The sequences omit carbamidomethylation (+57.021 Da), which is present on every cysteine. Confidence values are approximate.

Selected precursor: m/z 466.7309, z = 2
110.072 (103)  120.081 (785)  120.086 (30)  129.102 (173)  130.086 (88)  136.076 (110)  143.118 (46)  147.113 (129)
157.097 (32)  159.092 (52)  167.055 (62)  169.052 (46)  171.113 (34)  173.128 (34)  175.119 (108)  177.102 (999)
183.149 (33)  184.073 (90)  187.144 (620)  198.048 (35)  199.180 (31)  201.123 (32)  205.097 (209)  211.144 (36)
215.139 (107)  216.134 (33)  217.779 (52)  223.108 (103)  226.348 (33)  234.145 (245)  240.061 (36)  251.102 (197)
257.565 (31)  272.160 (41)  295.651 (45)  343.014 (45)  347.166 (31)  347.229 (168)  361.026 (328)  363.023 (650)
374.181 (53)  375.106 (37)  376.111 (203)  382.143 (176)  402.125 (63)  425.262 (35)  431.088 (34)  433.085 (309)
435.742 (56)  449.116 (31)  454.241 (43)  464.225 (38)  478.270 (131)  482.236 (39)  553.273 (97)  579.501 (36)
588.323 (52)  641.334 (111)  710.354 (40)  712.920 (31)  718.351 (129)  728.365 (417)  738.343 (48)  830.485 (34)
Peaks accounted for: 147.113 [y1], 234.145 [y2], 347.229 [y3], 478.270 [y4], 641.334 [y5], 728.365 [y6], 205.097 [b2], 129.102 [y1-H2O], 130.086 [y1-NH3], 216.134 [y2-H2O], 710.354 [y6-H2O], 177.102 [a2], 173.128 [int. LS-CO], 201.123 [int. LS], 223.108 [int. SY-CO], 251.102 [int. SY], 382.143 [int. SYM], 120.081 [imm(F)], 136.076 [imm(Y)]
Sequence: GFSYMLSK, probability 0.99
Chemical formula: C43H65N9O12S | Calculated mass: 931.4473 Da | Error: -0.1 ppm | Share of listed intensity explained: 50% | Bond coverage: 6 of 7 | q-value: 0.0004 | Protein: Mitochondrial processing peptidase, alpha subunit (A0A0F7SSW7) | Residues: 80-87 | Protein's organism: Phaffia rhodozyma | Measured neutral mass: 931.447 Da

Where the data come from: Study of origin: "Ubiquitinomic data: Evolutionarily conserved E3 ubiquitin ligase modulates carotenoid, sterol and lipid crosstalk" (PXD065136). The sample analysed here came from Phaffia rhodozyma. The sample: strain: CBS 6938; genotype: wild type; material: cells; time: 12 h culture; extract: K-ε-GG ubiquitin remnant peptide enrichment. Protein digestion was performed with trypsin. MS instrument: Q Exactive HF-X | fragmentation: HCD.